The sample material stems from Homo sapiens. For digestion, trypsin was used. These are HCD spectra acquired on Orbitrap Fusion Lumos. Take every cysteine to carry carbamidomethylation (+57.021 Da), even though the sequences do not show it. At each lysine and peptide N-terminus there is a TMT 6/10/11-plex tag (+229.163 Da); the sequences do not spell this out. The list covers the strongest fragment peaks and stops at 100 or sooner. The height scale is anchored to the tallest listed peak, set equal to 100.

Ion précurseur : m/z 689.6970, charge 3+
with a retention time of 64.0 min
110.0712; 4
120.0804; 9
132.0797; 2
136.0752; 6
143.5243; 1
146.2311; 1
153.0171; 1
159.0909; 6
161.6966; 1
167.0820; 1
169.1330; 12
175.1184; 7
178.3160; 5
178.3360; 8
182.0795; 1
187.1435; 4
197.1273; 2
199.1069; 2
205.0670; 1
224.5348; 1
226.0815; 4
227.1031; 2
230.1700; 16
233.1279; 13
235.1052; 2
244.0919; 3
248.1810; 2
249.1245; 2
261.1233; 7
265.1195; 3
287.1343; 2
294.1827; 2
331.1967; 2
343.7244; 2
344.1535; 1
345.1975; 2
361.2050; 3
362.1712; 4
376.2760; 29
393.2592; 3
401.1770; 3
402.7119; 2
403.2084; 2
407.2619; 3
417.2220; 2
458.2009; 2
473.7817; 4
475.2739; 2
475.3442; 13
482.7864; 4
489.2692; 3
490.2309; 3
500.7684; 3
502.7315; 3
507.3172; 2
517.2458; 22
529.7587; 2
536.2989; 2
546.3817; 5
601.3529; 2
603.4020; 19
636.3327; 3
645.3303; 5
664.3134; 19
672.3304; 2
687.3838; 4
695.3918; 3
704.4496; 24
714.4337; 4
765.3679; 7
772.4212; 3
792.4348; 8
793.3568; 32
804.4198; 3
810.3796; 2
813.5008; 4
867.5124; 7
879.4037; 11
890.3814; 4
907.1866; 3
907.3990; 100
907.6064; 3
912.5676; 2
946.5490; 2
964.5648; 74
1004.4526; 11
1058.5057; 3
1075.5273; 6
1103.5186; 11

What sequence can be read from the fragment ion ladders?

Taking the precursor at m/z 689.6970 with its charge of 3+, we get a neutral mass of 2066.069 Da.

y series (read from the C-terminus; start 19.018, water plus a proton):
y1 376.2760: +357.2582 = K(+229.16)
y2 475.3442: +99.0682 = V
y3 546.3817: +71.0375 = A
y4 603.4020: +57.0203 = G
y5 704.4496: +101.0476 = T
y6 867.5124: +163.0628 = Y
y7 964.5648: +97.0524 = P
What is left from the last y ion to MH+: 1102.51 = an open gap

Take a proton (1.007) as the start and read the b series from the N-terminus:
b1 345.1975: +344.1902 = D with the terminal +229.16
b3 517.2458: +172.0483 = tentatively D + G, order unknown
b4 664.3134: +147.0676 = F
b5 793.3568: +129.0434 = E
b6 907.3990: +114.0422 = N
b7 1004.4526: +97.0536 = P
b8 1103.5186: +99.0660 = V

Combined: D(172.0483 Da)FENPVPYTGAVK. These steps give only the mass of each gap.

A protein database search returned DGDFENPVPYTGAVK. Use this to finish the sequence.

GD accounts for the 172.0483 gap (calc. 172.048).
The whole peptide comes to 2066.073 Da, against 2066.069 measured.

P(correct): 99%
Peak annotations: Imm-F = 120.08 | Imm-Y = 136.08 | int PV-CO = 169.13 | int PV = 197.13 | int EN-H2O = 226.08 | cleaved tag = 230.17 | int PY-CO = 233.13 | int EN = 244.09 | int PY = 261.12 | int YT = 265.12 | int PVP = 294.18 | y5-H2O++ = 343.72 | b1 = 345.20 | int PYT = 362.17 | y1 = 376.28 | y7-H2O++ = 473.78 | y2 = 475.34 | y7++ = 482.79 | int PYTGA = 490.23 | b3 = 517.25 | y3 = 546.38 | y4 = 603.40 | b4 = 664.31 | y5 = 704.45 | b5 = 793.36 | y6 = 867.51 | a6 = 879.40 | b6 = 907.40 | y7-H2O = 946.55 | y7 = 964.56 | b7 = 1004.45 | a8 = 1075.53 | b8 = 1103.52